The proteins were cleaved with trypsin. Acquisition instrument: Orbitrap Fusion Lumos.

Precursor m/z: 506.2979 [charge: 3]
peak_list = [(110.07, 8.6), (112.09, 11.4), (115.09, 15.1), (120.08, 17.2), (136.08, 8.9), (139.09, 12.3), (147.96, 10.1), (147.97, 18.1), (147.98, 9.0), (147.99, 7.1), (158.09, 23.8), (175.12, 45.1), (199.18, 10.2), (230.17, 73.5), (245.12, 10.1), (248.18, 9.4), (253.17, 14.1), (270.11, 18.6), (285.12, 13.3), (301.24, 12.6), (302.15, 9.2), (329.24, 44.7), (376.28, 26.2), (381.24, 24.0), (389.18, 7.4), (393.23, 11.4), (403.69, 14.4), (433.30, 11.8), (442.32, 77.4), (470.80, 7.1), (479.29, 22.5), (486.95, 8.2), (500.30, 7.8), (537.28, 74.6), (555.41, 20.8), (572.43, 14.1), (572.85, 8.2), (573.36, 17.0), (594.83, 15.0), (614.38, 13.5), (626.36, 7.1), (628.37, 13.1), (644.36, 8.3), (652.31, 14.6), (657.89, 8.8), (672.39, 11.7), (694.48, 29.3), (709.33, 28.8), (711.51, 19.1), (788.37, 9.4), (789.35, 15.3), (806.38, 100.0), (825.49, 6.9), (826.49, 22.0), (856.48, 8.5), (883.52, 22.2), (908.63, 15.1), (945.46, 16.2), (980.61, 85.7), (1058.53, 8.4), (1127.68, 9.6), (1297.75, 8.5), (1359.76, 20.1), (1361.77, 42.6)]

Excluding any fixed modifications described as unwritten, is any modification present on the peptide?
Yes; a TMT 6/10/11-plex tag on the N-terminus.

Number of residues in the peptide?
Peptide length = 11 residues.

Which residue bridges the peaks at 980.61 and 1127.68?
Difference 147.07, in line with phenylalanine (F) (residue mass 147.07).

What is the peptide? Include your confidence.
[TMT6plex]-VLLRPGDFQSR - 0.99

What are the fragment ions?
112.09  imm. R-NH3
120.08  imm. F
158.09  y1-NH3
175.12  y1
230.17  intact tag
245.12  y2-NH3
270.11  PGD internal
301.24  a1
329.24  b1
403.69  y7++
433.30  b6++
442.32  b2
537.28  y4
555.41  b3
594.83  y10++
628.37  b9++
652.31  y5
694.48  b4-NH3
709.33  y6
711.51  b4
788.37  y7-H2O
789.35  y7-NH3
806.38  y7
945.46  y8-NH3
980.61  b7
1058.53  y9-NH3
1127.68  b8

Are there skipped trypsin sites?
None.

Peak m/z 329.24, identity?
The ion b1 gives the peak at m/z 329.24; it corresponds to the first residue (V), charge 1+.